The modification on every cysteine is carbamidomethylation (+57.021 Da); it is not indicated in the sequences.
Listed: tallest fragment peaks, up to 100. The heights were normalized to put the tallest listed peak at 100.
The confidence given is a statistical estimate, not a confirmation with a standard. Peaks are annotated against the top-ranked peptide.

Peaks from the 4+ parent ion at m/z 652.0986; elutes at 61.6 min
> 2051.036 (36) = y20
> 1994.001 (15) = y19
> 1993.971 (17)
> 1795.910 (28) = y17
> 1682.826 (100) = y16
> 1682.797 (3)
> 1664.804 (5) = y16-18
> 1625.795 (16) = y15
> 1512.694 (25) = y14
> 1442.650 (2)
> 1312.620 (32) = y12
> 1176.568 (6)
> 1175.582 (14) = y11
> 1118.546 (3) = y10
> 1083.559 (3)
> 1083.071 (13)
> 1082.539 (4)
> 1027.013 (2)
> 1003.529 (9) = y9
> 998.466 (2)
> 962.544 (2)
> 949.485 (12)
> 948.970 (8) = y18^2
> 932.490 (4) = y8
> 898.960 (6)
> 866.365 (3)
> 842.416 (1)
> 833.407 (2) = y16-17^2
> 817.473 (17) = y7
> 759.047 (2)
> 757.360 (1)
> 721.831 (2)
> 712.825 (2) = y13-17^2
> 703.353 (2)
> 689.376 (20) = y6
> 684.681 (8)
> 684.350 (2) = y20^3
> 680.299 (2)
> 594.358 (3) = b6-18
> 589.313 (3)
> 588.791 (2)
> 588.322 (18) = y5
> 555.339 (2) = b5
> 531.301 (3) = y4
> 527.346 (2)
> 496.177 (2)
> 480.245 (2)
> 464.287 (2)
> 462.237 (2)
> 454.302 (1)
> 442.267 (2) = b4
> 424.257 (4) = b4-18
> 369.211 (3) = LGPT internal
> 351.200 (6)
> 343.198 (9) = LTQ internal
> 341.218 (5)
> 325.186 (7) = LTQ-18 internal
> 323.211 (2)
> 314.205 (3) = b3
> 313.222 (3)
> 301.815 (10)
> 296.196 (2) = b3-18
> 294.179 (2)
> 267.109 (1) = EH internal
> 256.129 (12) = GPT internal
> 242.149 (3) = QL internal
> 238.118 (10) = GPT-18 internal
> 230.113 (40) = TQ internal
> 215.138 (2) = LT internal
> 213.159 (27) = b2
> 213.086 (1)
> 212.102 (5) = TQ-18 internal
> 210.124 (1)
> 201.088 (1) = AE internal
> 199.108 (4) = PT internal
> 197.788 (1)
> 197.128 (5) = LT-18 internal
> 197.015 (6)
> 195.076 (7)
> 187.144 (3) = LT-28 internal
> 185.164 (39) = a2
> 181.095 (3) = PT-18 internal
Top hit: VLTQLGPTIGLAEHGDADKTGGLWR
Certainty: 0.99
Not ruled out: none in contention
Molecular formula: C115H185N33O36
Error: -0.3 ppm
Bond coverage: 19 of 24
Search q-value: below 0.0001
Taxon: Sordaria macrospora
Order taken from the database: V1-L2, A12-E13, G22-R25

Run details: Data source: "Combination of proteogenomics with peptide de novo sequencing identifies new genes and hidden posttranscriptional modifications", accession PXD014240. Species: Sordaria macrospora. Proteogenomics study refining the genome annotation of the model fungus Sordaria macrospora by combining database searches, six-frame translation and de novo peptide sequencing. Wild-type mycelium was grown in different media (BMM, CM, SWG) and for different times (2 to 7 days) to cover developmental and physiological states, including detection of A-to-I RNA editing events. The sample: strain: R19027 (wild type); genotype: wild type; genome: PRJNA391581; material: mycelium; time: 7 days; medium: BMM liquid medium; method: trypsin digestion, pH 8. Proteins were subjected to digestion with trypsin.